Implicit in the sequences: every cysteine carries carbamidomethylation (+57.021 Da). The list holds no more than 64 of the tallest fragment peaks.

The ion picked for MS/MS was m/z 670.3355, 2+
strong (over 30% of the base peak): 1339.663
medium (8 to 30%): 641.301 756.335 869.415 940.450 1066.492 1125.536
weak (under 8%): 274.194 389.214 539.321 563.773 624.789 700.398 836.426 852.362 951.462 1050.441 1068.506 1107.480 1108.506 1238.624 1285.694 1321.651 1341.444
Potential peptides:
- TLGQALDHDDVR - secure, 99%
Chemical formula: C55H90N18O21 | Calculated mass: 1338.6528 Da | Precursor error: +2.7 ppm | Share of listed intensity explained: 88% | Cleavages seen: 10 of 11 | Observed mass: 1338.656 Da | Stretches of unproven order: V11-R12
Interpreted peaks: 389.214 = y3, 641.301 = y5, 756.335 = y6, 836.426 = b8, 869.415 = y7, 940.450 = y8, 951.462 = b9, 1066.492 = b10, 1068.506 = y9, 1108.506 = y10-NH3, 1125.536 = y10, 1238.624 = y11, 1339.663 = precursor

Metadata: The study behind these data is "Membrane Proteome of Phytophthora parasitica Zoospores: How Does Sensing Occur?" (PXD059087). Organism of origin: Phytophthora nicotianae. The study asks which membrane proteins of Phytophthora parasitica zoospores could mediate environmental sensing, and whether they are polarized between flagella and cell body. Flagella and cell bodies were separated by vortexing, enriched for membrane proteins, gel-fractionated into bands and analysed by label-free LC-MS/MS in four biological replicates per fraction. Sample details: material: zoospore flagella membrane fraction; time: zoospore stage; medium: V8 liquid medium, then 2% water agar for 7 days, zoospores released in water; extract: membrane-enriched (Mem-PER), SDS-PAGE gel band in-gel tryptic digest. Enzyme used for proteolysis: trypsin. The instrument used was timsTOF Pro.